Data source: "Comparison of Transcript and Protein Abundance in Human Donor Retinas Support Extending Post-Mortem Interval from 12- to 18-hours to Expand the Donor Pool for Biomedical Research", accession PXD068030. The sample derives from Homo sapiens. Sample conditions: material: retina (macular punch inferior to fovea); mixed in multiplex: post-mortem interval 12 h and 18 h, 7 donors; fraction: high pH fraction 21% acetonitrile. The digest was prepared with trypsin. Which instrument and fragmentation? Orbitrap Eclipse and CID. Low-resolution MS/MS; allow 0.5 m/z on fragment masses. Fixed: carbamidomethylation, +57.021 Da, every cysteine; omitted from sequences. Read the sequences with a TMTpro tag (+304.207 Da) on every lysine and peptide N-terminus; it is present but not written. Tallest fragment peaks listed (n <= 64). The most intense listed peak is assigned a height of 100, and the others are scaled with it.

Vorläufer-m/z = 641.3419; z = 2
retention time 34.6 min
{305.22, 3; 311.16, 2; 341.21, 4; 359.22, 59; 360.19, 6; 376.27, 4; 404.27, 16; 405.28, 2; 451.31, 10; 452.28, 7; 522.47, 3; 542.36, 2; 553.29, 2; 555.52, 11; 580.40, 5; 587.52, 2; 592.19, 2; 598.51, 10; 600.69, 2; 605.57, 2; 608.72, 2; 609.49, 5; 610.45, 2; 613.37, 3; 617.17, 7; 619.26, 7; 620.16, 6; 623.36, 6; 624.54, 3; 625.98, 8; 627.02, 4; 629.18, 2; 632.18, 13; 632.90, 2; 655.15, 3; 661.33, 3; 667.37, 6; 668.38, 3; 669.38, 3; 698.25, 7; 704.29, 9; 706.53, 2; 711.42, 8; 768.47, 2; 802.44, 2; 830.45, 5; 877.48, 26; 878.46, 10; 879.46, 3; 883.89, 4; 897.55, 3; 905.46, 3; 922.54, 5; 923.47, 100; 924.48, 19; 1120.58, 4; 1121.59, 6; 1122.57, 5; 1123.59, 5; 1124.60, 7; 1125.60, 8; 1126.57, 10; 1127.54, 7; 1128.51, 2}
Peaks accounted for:
359.22  y3 +PSR
830.45  y8
711.42  b4
923.47  b6 +PD
341.21  y3-H2O
905.46  b6-H2O
632.18  prec-H2O^2+
360.19  y3 M+1
924.48  b6 M+1
Peptide candidates:
1) FTGTPDPSR, 0.95
Mods: only the fixed ones
Elemental formula: C50[13C]7H89N13[15N]2O18
Calculated monoisotopic mass: 1280.6686 Da
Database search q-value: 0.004
Protein match: Secernin-1 (SCRN1, Q12765)
Neutral mass: 1280.669 Da
Residues the ladder does not order: T2-T4, P5-D6, P7-R9